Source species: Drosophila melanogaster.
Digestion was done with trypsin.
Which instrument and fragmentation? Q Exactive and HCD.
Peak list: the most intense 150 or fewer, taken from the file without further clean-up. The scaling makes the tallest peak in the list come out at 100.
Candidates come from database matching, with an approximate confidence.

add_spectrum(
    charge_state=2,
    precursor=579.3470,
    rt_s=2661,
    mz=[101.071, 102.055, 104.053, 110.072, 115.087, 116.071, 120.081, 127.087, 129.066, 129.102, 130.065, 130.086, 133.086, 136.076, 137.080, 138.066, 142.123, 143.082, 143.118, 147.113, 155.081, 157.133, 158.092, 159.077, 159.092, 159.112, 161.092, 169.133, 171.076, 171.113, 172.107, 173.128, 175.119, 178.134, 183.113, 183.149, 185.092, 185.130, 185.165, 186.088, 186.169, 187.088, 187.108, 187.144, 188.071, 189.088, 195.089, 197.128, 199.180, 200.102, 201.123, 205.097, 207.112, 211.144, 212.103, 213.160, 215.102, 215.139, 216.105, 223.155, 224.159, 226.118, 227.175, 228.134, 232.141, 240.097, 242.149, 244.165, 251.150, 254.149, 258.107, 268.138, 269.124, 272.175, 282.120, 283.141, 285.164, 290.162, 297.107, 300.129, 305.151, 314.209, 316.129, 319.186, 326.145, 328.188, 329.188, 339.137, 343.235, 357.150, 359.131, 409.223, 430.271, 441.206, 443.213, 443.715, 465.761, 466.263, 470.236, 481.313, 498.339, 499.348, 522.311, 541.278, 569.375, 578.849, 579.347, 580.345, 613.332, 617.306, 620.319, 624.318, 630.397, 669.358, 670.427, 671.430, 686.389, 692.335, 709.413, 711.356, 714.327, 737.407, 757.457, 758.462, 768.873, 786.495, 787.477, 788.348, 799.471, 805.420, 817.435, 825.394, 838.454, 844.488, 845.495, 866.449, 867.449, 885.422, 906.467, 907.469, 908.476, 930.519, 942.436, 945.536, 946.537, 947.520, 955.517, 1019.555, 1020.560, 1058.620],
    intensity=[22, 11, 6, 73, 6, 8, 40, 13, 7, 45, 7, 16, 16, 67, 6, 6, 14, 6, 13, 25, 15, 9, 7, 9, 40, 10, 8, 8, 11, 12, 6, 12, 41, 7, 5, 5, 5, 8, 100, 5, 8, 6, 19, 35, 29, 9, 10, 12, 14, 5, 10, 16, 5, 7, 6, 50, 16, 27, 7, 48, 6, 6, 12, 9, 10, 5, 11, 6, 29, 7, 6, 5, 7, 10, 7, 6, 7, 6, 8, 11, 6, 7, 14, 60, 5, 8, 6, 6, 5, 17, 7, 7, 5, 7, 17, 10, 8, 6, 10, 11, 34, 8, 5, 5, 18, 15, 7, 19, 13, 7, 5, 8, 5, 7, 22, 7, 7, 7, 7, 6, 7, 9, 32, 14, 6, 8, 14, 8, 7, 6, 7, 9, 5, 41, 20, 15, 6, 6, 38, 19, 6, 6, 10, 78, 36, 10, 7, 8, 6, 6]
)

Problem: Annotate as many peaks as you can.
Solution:
175.119 → y1+ +R
498.339 → y4+ +PLI
569.375 → y5+ +A
670.427 → y6+ +T
757.457 → y7+ +S
844.488 → y8+ +S
945.536 → y9+ +T
1058.620 → y10+ +L
213.160 → b2+ +VL
314.209 → b3+ +T
158.092 → y1-NH3+
481.313 → y4-NH3+
185.165 → a2+
579.347 → prec++
186.169 → a2+ iso1
671.430 → y6+ iso1
758.462 → y7+ iso1
845.495 → y8+ iso1
946.537 → y9+ iso1

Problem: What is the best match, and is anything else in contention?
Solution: VLTSSTAPLIR
Match confidence: secure, 99%

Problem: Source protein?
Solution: UPF0488 protein CG14286 (CG14286, Q9VE11), residues 74 to 84.

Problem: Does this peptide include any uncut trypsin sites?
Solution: No, none.

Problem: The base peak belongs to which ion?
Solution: Assignment for m/z 185.165: a2+, i.e. the first 2 residues (VL), charge 1+, minus CO.